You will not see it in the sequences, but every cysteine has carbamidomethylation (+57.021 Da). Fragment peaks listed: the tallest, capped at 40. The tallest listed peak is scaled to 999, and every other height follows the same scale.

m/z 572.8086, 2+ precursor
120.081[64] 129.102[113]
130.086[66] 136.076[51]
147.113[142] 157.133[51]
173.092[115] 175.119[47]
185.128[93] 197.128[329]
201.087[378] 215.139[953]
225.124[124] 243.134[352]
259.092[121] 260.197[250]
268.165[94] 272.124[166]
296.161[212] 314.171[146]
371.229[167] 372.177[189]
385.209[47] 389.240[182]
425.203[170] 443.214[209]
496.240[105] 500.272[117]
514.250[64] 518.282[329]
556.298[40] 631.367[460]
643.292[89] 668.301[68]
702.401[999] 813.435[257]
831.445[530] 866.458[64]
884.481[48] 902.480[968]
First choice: ELAEALEELK
Confidence in the match: high
Modified residues: none
Chemical formula: C50H85N11O19
Mass error: +0.3 ppm
Intensity explained: 91%
Bonds covered: 8 of 9
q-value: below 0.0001
Measured neutral mass: 1143.603 Da
Order not fixed by the main ion series: E1-L2
Labelled peaks: {"y1-H2O": 129.102, "y1-NH3": 130.086, "y1": 147.113, "int(LA-CO)": 157.133, "int(AE-CO)": 173.092, "int(LA)": 185.128, "int(AE)": 201.087, "a2": 215.139, "b2-H2O": 225.124, "b2": 243.134, "int(EE)": 259.092, "y2": 260.197, "int(AEA)": 272.124, "b3-H2O": 296.161, "b3": 314.171, "y3-H2O": 371.229, "int(LEE)": 372.177, "int(LAEA)": 385.209, "y3": 389.240, "b4-H2O": 425.203, "b4": 443.214, "b5-H2O": 496.240, "y4-H2O": 500.272, "b5": 514.250, "y4": 518.282, "y5": 631.367, "y6": 702.401, "y7-H2O": 813.435, "y7": 831.445, "y8-H2O": 884.481, "y8": 902.480}

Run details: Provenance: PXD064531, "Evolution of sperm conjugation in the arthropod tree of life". Spermatostyles microdissected from seminal vesicles, sperm removed, solubilised in Laemmli buffer, separated by SDS-PAGE into 4 slices, in-gel trypsin digestion; nanoLC C18 90 min gradient on Orbitrap Fusion Lumos, data-dependent top-20 CID MS/MS. Recorded for this sample: organism: Cuerna striata; material: spermatostyles (pooled from several males); extract: SDS-PAGE gel slice, in-gel tryptic digest; fraction: gel slice 2. Digestion: trypsin. Mass spectrometer: Orbitrap Fusion Lumos.